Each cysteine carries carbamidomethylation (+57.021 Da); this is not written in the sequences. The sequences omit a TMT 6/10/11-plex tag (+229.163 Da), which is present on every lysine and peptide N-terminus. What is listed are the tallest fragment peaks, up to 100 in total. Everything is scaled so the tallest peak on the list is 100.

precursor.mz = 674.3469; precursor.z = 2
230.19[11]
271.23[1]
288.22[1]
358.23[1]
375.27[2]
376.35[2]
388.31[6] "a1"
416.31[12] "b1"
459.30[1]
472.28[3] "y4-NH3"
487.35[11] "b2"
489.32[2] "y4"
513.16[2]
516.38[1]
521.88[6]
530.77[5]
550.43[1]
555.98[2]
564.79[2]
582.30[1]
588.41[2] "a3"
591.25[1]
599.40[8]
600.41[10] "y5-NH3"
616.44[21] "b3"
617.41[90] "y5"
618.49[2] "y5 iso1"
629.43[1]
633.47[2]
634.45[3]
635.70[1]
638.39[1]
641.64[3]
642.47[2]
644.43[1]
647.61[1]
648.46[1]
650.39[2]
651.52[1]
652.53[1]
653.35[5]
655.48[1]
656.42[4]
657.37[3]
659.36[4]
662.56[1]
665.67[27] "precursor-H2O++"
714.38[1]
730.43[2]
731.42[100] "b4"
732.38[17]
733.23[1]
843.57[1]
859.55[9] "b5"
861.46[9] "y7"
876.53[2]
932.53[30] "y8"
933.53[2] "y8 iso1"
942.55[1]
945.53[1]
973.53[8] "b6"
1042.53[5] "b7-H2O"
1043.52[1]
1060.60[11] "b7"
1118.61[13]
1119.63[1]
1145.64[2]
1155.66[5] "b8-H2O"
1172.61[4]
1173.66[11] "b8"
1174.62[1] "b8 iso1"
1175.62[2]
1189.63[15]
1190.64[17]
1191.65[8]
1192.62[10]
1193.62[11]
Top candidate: WAEDQNSLR (99%)
Chemical formula: C55[13C]4H91N16[15N]O19 | Error: +0.8 ppm | Explained intensity: 66% | Bond coverage: 8 of 8 | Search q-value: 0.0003 | Order not shown by the fragments: none

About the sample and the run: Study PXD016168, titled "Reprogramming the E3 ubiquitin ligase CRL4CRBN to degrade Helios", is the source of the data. The analysed material came from Homo sapiens. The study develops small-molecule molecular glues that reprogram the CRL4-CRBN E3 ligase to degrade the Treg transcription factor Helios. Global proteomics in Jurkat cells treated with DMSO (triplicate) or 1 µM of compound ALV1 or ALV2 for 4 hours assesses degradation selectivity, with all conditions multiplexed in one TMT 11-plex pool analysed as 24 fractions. Conditions of this sample: run type: fraction series; strain: Jurkat; material: cells; health: T-cell acute lymphoblastic leukemia cell line; time: 4 hours; tmt channels: vehicle (DMSO) x3, ALV1 1 µM, ALV2 1 µM; fraction: 13. enzyme=trypsin. MS2 spectra: CID, acquired on Orbitrap Fusion Lumos. Fragments were measured at unit resolution, so match them within 0.5 m/z.